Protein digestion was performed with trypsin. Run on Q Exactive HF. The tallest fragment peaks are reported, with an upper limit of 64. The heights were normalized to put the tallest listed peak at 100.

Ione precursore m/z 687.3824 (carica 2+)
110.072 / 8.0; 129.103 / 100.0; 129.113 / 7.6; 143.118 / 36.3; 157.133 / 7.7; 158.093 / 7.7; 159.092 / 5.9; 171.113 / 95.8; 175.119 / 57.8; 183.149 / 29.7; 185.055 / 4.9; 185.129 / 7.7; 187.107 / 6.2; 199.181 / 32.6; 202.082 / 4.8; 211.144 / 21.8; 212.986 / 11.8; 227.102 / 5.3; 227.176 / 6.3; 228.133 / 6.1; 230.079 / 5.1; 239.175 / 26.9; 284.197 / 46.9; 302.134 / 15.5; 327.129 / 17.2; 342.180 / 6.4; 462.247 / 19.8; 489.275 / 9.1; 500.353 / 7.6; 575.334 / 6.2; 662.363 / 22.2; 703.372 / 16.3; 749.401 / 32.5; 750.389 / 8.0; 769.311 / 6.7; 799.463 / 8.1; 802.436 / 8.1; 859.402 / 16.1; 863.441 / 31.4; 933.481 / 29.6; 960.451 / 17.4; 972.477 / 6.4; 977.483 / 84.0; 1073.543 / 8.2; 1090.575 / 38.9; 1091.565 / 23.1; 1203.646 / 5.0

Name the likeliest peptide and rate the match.
VAIINNSSLGMVR, 99%

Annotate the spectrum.
171.113 -> b2; 977.483 -> y9; 175.119 -> y1; 284.197 -> b3; 1090.575 -> y10; 143.118 -> a2; 199.181 -> internal II-CO; 749.401 -> y7; 863.441 -> y8; 662.363 -> y6; 462.247 -> y4; 960.451 -> y9-NH3; 1073.543 -> y10-NH3; 157.133 -> internal AI-CO; 185.129 -> internal AI; 158.093 -> y1-NH3; 129.113 -> R immonium; 342.180 -> internal INN; 227.176 -> internal II; 575.334 -> y5; 228.133 -> internal IN; 1203.646 -> y11; 202.082 -> internal NS

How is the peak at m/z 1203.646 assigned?
At m/z 1203.646 the ion is y11, which denotes the last 11 residues (IINNSSLGMVR), charge 1+.

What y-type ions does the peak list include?
y1, y4, y5, y6, y7, y8, y9, y10 and y11.

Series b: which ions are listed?
b2 and b3.